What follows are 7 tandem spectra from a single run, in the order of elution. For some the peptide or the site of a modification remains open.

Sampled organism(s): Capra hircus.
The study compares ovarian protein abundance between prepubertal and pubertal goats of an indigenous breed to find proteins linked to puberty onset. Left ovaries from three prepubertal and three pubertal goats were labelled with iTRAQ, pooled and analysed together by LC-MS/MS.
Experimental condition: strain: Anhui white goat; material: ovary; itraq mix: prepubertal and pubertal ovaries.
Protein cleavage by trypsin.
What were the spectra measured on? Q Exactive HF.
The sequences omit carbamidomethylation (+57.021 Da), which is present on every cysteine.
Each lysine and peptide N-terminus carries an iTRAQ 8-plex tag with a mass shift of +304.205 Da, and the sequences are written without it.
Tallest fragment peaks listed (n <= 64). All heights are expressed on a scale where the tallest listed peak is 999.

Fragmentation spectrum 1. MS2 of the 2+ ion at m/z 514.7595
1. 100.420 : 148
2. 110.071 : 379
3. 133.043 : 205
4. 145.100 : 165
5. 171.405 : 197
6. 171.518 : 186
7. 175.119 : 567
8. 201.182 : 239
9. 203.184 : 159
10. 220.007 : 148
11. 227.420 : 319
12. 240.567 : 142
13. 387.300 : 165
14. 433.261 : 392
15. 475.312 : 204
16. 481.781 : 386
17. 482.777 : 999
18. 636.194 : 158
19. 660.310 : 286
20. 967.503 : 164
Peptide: no reliable match
Precursor neutral mass: 1027.504 Da

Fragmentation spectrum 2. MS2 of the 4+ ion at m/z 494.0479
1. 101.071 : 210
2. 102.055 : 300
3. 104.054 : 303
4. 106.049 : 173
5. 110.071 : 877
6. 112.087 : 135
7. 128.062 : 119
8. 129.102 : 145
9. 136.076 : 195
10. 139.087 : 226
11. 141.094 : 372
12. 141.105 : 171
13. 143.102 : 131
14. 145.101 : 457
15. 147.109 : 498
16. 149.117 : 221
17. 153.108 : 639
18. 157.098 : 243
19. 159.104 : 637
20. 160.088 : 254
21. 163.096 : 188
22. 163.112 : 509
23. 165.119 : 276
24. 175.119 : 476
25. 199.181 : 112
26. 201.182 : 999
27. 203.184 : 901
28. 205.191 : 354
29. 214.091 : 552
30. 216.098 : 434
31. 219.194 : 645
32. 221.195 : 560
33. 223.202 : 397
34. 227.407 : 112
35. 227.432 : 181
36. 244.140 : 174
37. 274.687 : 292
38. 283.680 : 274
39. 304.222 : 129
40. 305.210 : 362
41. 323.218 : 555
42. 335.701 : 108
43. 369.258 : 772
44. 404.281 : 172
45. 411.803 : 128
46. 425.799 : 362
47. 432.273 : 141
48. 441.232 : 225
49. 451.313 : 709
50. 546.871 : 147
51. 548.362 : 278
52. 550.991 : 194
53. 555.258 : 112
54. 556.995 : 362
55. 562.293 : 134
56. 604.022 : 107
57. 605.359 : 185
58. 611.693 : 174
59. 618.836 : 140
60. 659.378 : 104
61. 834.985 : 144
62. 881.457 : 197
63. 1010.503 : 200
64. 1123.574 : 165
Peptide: KLFNGPCPK (prob. 35%)
Precursor neutral mass: 1972.162 Da
Fragment assignments: 451.313 -> y1, 548.362 -> y2, 274.687 -> y2++, 1123.574 -> y7, 562.293 -> y7++, 618.836 -> y8++, 369.258 -> b1++, 425.799 -> b2++, 305.210 -> tag ion

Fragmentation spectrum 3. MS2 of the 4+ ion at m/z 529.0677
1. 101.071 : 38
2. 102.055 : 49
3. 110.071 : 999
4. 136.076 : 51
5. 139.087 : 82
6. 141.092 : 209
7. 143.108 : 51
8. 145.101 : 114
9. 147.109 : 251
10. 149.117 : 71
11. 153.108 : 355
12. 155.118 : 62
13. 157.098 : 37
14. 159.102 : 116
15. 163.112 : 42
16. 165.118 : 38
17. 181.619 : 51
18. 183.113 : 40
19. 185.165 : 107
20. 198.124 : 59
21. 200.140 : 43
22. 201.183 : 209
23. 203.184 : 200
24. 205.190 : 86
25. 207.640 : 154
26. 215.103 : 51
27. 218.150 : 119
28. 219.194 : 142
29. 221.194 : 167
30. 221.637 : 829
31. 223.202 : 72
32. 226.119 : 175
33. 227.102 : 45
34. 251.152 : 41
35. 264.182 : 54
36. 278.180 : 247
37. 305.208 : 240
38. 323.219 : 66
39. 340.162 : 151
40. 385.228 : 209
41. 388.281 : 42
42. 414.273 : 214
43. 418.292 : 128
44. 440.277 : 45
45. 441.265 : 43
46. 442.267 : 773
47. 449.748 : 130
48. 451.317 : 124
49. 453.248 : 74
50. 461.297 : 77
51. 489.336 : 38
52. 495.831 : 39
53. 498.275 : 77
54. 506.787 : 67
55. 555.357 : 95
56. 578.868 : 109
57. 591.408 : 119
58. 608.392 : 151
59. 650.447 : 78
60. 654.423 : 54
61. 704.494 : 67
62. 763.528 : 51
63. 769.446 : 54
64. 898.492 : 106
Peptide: no confident match
Precursor neutral mass: 2112.242 Da

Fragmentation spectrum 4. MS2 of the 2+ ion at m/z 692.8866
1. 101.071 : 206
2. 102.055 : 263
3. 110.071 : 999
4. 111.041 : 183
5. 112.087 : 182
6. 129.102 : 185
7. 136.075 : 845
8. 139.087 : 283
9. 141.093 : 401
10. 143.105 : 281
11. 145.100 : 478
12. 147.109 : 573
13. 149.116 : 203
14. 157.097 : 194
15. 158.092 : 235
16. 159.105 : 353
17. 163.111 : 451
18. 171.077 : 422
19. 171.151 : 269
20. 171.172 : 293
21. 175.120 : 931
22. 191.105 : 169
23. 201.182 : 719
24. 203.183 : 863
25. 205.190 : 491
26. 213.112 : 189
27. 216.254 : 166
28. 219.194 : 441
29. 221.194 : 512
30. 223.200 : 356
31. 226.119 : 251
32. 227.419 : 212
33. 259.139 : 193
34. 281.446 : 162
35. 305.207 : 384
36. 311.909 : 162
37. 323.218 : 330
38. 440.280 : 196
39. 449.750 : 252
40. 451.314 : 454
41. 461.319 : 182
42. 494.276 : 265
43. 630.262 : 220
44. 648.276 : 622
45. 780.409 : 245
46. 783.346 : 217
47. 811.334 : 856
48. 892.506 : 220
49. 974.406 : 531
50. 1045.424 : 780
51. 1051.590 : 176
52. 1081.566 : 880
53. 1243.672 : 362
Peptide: no peptide assigned
Precursor neutral mass: 1383.759 Da

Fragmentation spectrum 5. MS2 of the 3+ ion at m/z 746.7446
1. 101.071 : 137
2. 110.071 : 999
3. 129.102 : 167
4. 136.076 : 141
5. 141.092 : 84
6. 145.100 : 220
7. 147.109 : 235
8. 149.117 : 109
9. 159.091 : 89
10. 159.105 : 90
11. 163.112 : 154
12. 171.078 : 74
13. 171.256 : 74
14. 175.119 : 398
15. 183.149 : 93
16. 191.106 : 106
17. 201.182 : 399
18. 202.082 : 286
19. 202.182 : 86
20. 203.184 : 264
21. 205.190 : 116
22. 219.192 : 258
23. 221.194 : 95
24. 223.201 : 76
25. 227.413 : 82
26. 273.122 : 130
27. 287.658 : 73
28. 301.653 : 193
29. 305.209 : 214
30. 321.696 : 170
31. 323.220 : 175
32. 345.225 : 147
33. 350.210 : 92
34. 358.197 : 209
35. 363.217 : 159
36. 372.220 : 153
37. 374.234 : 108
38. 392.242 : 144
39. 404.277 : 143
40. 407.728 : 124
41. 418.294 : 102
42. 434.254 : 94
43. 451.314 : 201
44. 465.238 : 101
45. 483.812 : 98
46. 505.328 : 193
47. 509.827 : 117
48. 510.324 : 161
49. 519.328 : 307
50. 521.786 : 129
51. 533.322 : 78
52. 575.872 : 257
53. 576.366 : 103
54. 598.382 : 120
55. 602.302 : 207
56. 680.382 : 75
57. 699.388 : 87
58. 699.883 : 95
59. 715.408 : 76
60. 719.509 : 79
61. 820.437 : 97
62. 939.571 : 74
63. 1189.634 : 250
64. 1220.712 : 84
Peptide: CHLVIDEQPLMFK (prob. 80%)
Precursor neutral mass: 2237.212 Da
Fragment assignments: 451.314 -> y1, 598.382 -> y2, 939.571 -> y5, 465.238 -> b1, 602.302 -> b2, 301.653 -> b2++, 358.197 -> b3++, 407.728 -> b4++, 521.786 -> b6++, 101.071 -> immonium Q, 110.071 -> immonium H, 305.209 -> tag ion

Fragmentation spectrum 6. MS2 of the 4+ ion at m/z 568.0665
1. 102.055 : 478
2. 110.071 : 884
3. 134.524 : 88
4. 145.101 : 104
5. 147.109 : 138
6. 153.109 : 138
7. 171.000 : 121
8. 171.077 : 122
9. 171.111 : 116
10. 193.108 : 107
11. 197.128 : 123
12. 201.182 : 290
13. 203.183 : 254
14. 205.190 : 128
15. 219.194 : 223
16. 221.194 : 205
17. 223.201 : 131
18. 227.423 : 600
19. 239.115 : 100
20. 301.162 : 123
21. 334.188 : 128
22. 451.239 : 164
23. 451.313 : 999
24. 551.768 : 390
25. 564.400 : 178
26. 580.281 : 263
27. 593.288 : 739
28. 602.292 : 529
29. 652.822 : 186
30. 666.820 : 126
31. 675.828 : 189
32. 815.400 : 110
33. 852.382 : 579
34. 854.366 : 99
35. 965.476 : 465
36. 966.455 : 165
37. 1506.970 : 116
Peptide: TESDDLHTFLLEIK (prob. 95%)
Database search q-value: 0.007
Precursor neutral mass: 2268.237 Da
Fragment assignments: 451.313 -> y1, 564.400 -> y2, 852.382 -> b5, 965.476 -> b6, 551.768 -> b7++, 602.292 -> b8++, 675.828 -> b9++, 593.288 -> b8-H2O++, 666.820 -> b9-H2O++, 239.115 -> internal HT, 102.055 -> immonium E, 110.071 -> immonium H

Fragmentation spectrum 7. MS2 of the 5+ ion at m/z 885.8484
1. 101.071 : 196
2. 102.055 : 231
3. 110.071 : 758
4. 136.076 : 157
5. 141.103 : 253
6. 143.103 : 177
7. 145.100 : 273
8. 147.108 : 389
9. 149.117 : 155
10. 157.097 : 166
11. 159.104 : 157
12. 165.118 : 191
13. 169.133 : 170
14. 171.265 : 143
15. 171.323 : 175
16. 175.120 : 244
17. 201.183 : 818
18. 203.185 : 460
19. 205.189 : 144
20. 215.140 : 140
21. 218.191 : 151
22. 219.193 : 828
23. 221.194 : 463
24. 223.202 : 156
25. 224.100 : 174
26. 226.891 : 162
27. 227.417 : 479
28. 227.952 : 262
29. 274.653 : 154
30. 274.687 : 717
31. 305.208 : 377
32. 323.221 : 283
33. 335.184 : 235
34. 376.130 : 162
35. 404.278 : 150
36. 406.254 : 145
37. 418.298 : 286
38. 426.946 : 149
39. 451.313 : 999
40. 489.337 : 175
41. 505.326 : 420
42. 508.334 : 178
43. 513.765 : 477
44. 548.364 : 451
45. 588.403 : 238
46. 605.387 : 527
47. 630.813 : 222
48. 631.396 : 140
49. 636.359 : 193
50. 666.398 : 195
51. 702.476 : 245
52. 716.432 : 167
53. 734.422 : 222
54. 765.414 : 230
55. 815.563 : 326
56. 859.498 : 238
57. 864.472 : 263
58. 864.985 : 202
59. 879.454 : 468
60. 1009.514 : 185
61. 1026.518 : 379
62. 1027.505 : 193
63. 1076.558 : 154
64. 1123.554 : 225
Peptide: none found
Precursor neutral mass: 4424.206 Da